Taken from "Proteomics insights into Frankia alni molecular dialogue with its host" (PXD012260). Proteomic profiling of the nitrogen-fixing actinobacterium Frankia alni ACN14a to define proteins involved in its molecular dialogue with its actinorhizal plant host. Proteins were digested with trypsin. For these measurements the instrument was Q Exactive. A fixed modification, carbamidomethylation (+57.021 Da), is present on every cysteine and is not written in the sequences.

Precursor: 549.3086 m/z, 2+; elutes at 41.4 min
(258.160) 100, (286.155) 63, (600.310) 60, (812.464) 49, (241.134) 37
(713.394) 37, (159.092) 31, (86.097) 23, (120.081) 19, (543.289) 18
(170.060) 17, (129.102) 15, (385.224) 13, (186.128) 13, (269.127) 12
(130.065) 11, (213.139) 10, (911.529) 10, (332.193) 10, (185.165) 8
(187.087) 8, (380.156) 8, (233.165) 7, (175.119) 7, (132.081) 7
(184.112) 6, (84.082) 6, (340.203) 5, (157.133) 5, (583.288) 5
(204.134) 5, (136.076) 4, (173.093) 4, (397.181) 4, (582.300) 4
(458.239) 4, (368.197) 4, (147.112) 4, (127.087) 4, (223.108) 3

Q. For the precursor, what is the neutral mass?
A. It comes to 1096.603 Da, via (m/z − 1.00728) × 2.

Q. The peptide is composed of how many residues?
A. Number of residues: 11.

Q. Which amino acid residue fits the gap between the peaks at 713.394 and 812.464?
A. The difference is 99.070, which corresponds to valine (V), residue mass 99.068.

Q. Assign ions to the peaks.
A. 147.112 (y1 +K), 204.134 (y2 +G), 332.193 (y4 +GA), 543.289 (y6 +PN), 600.310 (y7 +G), 713.394 (y8 +L), 812.464 (y9 +V), 911.529 (y10 +V), 286.155 (b2 +WV), 385.224 (b3 +V), 129.102 (y1-H2O), 583.288 (y7-NH3), 258.160 (a2), 397.181 (internal PNGAG), 84.082 (imm K-NH3), 86.097 (imm L/I), 159.092 (imm W)

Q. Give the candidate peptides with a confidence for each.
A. WVVLGPNGAGK
Match probability: 99%
Lower-ranked matches: -